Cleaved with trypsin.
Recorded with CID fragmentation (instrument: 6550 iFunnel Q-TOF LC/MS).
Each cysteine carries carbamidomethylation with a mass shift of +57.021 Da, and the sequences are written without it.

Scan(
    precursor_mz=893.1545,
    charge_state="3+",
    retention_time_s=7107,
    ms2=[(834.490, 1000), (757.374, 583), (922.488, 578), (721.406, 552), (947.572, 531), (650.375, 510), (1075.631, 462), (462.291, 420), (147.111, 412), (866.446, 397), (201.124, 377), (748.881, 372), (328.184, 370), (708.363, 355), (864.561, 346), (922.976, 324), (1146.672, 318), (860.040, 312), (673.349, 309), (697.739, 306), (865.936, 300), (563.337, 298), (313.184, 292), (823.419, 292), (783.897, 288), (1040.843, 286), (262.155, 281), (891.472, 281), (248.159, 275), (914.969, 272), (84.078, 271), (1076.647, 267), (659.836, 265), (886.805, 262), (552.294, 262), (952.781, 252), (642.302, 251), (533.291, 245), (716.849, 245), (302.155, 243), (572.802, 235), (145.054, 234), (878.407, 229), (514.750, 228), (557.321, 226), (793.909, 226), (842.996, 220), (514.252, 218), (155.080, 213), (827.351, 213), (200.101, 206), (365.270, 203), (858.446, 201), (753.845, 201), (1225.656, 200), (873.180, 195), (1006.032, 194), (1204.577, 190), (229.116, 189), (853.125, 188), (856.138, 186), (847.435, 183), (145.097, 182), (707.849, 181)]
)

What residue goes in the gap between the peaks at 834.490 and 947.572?
The gap comes to 113.082. The residue that fits is leucine or isoleucine (L/I), residue mass 113.084.

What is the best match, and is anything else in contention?
EVVEGQPHNLLESVAQLIASTTLTK
Posterior probability: 0.99
Next best: -

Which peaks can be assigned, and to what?
y8+: 834.490
b14-H2O++: 757.374
b17++: 922.488
y7+: 721.406
y9+: 947.572
y6+: 650.375
y10+: 1075.631
y4+: 462.291
y1+: 147.111
a2+: 201.124
b3+: 328.184
y11+: 1146.672
b12++: 673.349
b16++: 865.936
y5+: 563.337
int(AQL): 313.184
y2+: 248.159
b6+: 642.302
b13++: 716.849
b5+: 514.252
int(AQ): 200.101
b19-NH3++: 1006.032
b2+: 229.116
b13-H2O++: 707.849

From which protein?
dihydroneopterin aldolase (L484_016900, W9RVJ2, Morus notabilis), residues 29 to 53.

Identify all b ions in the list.
b2, b3, b5, b6, b12, b13, b16 and b17.

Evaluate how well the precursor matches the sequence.
The deviation from the calculated m/z of 893.1517 is +3.1 ppm.

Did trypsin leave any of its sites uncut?
Missed cleavages: none.